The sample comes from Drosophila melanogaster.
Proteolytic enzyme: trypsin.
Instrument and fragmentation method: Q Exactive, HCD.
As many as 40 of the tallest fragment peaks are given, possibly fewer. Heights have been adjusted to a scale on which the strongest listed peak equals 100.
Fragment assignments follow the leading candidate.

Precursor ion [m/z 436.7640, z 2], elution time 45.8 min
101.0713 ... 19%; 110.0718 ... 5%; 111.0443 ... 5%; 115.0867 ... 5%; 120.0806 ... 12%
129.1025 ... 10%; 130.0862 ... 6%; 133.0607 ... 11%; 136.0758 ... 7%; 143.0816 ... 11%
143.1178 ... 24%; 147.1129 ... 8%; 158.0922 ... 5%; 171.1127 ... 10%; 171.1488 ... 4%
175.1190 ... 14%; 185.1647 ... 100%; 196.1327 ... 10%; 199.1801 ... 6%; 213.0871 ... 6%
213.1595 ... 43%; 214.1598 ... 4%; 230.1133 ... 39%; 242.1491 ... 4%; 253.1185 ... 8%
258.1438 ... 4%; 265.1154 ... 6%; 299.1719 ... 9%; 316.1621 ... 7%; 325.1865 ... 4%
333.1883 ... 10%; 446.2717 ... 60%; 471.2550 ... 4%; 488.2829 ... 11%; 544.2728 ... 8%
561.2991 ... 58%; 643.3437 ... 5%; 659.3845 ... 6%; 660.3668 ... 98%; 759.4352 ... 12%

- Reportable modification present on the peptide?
  Yes, the peptide bears deamidation on N4.

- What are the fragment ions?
  175.1190,y1+ +R
333.1883,y3+ +TG
446.2717,y4+ +L
561.2991,y5+ +N[+0.9840]
660.3668,y6+ +V
759.4352,y7+ +V
213.1595,b2+ +IV
158.0922,y1-NH3+
316.1621,y3-NH3+
544.2728,y5-NH3+
643.3437,y6-NH3+
185.1647,a2+

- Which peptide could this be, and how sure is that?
  IVVN[+0.9840]LTGR 0.99

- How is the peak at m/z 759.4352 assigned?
  The ion observed at m/z 759.4352 is y7+. It represents the last 7 residues (VVNLTGR), charge 1+.

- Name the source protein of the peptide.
  Small ribosomal subunit protein uS8A (RpS15Aa, P48149), residues 61 to 68 (other genes whose proteins hold it: 1).